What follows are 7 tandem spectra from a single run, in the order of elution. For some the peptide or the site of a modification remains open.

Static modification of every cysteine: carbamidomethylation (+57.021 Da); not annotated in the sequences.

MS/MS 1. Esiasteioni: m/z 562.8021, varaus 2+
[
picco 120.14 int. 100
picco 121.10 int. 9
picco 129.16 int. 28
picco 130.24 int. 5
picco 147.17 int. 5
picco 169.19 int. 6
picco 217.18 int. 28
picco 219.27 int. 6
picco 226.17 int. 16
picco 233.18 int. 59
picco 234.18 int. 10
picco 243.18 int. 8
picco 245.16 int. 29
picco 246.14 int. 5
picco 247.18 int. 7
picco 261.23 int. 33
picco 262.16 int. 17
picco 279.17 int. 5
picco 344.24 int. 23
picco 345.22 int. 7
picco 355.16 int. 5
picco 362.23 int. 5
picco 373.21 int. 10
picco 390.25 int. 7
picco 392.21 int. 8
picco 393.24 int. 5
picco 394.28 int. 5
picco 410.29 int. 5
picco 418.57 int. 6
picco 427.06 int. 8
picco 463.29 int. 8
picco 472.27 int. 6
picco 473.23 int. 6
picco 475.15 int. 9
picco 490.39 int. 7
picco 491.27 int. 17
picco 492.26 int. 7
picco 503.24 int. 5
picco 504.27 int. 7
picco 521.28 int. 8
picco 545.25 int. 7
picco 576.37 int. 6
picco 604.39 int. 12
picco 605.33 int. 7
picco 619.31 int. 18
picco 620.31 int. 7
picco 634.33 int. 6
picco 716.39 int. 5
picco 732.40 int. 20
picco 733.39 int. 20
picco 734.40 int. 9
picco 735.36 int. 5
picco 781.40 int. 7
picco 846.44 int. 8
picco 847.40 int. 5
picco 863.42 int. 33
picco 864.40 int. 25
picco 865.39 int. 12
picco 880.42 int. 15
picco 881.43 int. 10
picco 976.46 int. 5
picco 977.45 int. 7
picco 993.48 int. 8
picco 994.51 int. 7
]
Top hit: no confident match

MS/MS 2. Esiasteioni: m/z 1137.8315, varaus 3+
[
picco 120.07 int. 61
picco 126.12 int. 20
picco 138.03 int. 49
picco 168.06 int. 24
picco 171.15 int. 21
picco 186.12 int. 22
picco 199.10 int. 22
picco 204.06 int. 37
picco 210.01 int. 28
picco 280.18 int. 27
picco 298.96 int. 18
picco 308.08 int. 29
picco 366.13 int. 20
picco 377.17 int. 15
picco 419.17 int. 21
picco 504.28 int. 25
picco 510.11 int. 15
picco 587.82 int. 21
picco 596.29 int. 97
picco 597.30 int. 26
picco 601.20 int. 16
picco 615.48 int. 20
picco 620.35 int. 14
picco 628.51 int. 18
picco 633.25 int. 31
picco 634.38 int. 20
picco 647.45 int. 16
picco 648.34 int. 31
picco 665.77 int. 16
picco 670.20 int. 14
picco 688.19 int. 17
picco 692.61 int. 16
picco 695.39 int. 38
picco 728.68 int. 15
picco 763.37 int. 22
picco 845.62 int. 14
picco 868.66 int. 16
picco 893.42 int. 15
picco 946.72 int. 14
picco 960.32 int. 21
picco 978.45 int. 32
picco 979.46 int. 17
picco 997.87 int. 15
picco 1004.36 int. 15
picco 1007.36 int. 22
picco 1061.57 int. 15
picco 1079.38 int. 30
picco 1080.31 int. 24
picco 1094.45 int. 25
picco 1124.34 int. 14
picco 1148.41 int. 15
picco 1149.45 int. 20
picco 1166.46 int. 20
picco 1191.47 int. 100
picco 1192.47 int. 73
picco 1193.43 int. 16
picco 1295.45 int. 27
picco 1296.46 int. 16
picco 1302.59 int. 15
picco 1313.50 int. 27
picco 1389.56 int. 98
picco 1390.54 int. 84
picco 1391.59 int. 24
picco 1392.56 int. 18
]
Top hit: YSFLHDSQTSFCFSDSIPTPSNMEETQQK
Estimated confidence: almost certain, 99%
Fragment assignments:
- 1191.47: y10
- 1389.56: y12
- 596.29: y10²⁺
- 1390.54: y12+i
- 1192.47: y10+i
- 120.07: imm(F)
- 138.03: y2²⁺
- 695.39: y12²⁺
- 978.45: b8
- 648.34: b5
- 633.25: y5
- 1079.38: b9
- 1313.50: b11
- 1295.45: b11-H2O
- 504.28: y4 or y8²⁺
- 1094.45: y9
- 1080.31: b9+i
- 1007.36: y8
- 763.37: b6
- 960.32: b8-H2O
- 126.12: b2²⁺
- 1166.46: b10
- 1149.45: b10-NH3
- 979.46: b8+i
- 893.42: y7
- 1148.41: b10-H2O

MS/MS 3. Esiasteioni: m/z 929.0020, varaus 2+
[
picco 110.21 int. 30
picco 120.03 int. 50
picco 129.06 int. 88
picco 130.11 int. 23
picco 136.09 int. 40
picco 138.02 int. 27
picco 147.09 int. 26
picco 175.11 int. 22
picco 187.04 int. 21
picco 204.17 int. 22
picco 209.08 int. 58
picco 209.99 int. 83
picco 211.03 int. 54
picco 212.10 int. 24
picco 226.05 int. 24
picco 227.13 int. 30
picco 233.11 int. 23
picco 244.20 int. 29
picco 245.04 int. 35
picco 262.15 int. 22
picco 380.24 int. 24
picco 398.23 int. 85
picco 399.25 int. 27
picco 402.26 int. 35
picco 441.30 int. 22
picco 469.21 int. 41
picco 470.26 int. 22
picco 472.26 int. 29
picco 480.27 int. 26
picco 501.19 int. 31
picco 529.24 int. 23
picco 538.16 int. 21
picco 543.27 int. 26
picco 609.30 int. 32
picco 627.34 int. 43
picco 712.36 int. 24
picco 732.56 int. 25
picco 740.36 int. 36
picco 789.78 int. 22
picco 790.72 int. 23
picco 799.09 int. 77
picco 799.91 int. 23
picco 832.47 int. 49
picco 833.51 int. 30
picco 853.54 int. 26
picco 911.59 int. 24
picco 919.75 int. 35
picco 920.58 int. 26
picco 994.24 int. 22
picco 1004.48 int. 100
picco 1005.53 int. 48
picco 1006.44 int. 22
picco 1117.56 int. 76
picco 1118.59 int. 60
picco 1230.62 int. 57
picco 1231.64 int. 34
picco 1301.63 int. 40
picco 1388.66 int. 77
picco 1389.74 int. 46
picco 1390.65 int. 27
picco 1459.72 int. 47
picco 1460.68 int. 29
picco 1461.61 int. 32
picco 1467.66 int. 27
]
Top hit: LFHASALLGDTMVVLGGR
Estimated confidence: almost certain, 99%
Fragment assignments:
- 1004.48: y10
- 398.23: b3
- 799.09: y16²⁺
- 1388.66: y14
- 1117.56: y11
- 1118.59: y11+i
- 1230.62: y12
- 120.03: imm(F)
- 832.47: y8
- 1005.53: y10+i
- 1459.72: y15
- 1389.74: y14+i
- 627.34: b6
- 469.21: b4
- 1301.63: y13
- 740.36: b7
- 919.75: precursor-H2O²⁺
- 402.26: y4
- 1231.64: y12+i
- 609.30: b6-H2O
- 501.19: y5
- 833.51: y8+i
- 110.21: imm(H)
- 1460.68: y15+i
- 399.25: b3+i
- 853.54: b8
- 712.36: a7
- 380.24: b3-H2O
- 233.11: a2
- 175.11: y1
- 441.30: a4
- 538.16: b5-H2O

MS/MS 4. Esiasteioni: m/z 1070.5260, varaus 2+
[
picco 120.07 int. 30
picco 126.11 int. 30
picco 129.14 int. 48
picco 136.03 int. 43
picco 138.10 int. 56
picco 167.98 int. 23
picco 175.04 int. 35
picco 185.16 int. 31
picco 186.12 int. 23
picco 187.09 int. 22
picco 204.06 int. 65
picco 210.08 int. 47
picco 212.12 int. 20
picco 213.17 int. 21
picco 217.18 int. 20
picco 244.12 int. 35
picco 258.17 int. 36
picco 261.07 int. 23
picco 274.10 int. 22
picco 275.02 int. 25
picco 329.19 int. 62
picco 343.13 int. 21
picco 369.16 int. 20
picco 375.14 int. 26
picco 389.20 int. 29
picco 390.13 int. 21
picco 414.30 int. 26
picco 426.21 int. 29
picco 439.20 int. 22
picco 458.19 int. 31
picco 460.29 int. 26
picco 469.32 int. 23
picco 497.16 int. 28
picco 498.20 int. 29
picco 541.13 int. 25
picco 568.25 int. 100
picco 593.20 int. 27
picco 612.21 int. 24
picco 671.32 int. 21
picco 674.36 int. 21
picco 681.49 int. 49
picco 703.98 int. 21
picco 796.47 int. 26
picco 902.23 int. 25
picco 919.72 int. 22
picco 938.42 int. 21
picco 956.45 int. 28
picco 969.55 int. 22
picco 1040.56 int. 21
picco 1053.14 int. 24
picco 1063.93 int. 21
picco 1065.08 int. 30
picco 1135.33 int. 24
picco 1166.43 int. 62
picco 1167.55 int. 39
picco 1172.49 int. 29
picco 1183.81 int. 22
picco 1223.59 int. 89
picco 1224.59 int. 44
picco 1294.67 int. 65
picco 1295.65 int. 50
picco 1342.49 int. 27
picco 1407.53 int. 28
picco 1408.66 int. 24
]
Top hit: EEQGAAFLAGPSWDLPAAPGR
Estimated confidence: highly likely, 90%
Fragment assignments:
- 568.25: y6
- 1223.59: y12
- 1294.67: y13
- 329.19: y3
- 1166.43: y11
- 1295.65: y13+i
- 681.49: y7
- 1224.59: y12+i
- 1167.55: y11+i
- 175.04: y1
- 120.07: imm(F)
- 426.21: b4-H2O
- 498.20: b5-NH3
- 497.16: b5-H2O
- 956.45: b10-H2O
- 796.47: y8
- 612.21: y12²⁺
- 369.16: b3-H2O

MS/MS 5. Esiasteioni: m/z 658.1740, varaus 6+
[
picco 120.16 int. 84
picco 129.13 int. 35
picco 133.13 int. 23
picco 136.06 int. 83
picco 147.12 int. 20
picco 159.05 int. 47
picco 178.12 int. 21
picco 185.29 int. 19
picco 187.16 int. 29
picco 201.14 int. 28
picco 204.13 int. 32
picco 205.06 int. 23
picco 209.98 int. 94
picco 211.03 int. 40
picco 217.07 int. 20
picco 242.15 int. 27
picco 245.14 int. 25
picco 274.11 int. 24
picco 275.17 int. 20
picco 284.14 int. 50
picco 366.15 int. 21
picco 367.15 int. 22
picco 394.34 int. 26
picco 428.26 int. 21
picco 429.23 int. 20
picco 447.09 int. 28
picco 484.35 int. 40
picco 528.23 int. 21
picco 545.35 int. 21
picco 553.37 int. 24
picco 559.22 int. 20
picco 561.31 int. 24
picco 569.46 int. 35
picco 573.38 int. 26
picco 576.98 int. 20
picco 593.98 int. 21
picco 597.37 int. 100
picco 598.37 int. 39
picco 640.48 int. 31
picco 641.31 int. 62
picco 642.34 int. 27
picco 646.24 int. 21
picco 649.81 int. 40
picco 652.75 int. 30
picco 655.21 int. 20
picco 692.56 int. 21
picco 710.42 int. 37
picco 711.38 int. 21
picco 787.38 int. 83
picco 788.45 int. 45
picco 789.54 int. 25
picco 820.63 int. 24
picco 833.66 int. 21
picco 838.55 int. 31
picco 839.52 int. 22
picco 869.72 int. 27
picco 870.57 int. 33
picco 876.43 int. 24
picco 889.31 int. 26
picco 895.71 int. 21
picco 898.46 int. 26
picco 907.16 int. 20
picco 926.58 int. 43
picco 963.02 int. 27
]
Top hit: RILTILQWLTLPDHERPSVYAFYSEQPDFSGHK
Estimated confidence: highly likely, 90%
Fragment assignments:
- 597.37: b5
- 120.16: imm(F)
- 787.38: y7
- 136.06: imm(Y)
- 284.14: y2
- 159.05: imm(W)
- 788.45: y7+i
- 484.35: b4
- 598.37: b5+i
- 710.42: b6
- 129.13: a1 or y1-H2O
- 569.46: b9²⁺
- 838.55: b7
- 242.15: a2
- 394.34: y7²⁺
- 692.56: b6-H2O
- 428.26: y4
- 711.38: b6+i
- 147.12: y1
- 655.21: precursor-H2O⁶⁺

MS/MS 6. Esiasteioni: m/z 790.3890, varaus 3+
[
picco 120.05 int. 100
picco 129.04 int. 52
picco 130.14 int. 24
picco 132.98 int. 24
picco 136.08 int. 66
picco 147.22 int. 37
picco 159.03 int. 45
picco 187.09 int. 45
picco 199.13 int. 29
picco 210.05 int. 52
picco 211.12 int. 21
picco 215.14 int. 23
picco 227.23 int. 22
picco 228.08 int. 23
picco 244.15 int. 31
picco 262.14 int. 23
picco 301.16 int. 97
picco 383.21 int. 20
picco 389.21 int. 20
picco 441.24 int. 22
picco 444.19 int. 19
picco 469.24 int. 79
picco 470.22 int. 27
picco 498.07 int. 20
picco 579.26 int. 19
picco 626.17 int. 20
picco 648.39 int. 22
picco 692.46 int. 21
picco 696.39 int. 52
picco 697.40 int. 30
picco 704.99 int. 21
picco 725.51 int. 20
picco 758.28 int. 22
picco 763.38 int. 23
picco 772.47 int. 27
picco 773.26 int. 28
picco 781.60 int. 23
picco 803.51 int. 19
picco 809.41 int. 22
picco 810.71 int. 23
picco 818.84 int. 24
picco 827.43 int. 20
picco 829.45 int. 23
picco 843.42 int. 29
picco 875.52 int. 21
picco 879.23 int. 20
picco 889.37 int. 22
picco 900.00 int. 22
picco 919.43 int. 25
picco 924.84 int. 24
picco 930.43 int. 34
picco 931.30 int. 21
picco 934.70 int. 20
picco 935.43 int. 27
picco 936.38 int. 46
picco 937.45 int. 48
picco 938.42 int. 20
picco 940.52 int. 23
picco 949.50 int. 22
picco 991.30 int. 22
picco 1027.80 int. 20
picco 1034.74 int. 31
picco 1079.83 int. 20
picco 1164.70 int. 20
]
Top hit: GEFNLMNLDYEISFGGIPAPGK
Estimated confidence: highly likely, 90%
Fragment assignments:
- 120.05: imm(F)
- 301.16: y3
- 469.24: y5
- 136.08: imm(Y)
- 696.39: y8
- 129.04: y1-H2O
- 159.03: a2
- 187.09: b2
- 147.22: y1
- 930.43: y10
- 1034.74: b19²⁺
- 697.40: y8+i
- 843.42: y9
- 470.22: y5+i
- 919.43: b8
- 931.30: y10+i

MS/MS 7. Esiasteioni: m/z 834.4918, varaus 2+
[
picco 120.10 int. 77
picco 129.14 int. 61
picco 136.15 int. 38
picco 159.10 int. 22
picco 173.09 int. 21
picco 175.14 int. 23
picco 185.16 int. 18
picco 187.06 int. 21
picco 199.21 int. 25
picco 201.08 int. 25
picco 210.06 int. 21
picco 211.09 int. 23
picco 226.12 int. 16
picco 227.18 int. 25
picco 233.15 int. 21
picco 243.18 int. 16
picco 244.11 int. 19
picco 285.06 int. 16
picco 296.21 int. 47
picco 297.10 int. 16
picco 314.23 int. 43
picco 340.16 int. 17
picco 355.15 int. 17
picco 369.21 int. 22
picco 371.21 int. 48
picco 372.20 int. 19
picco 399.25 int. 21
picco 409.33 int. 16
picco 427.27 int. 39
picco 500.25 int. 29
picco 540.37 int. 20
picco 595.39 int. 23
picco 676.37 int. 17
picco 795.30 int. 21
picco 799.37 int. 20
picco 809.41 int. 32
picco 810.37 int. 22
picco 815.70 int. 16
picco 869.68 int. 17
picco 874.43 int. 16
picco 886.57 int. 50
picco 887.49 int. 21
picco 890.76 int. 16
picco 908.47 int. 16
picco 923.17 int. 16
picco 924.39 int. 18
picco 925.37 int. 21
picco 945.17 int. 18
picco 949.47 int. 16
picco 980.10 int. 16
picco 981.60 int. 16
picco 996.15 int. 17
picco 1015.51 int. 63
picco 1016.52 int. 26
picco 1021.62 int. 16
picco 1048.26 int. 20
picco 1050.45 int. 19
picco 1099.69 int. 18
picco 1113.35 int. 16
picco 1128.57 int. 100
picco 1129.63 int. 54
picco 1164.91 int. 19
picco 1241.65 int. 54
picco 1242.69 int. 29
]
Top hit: ISLLLIESWLEPVR
Estimated confidence: almost certain, 99%
Fragment assignments:
- 1128.57: y9
- 1015.51: y8
- 1129.63: y9+i
- 1241.65: y10
- 886.57: y7
- 371.21: y3
- 296.21: b3-H2O
- 314.23: b3
- 427.27: b4
- 500.25: y4
- 1242.69: y10+i
- 1016.52: y8+i
- 201.08: b2
- 175.14: y1
- 159.10: imm(W)
- 399.25: a4
- 173.09: a2
- 887.49: y7+i
- 799.37: y6
- 540.37: b5
- 409.33: b4-H2O

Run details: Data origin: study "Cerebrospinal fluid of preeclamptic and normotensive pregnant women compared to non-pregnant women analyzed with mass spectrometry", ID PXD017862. Taxonomy: Homo sapiens. Conditions of this sample: material: cerebrospinal fluid; clinical group: preeclampsia. Protease: trypsin. The experiment used Orbitrap Fusion Lumos as its mass spectrometer. Low-resolution MS/MS; allow 0.5 m/z on fragment masses.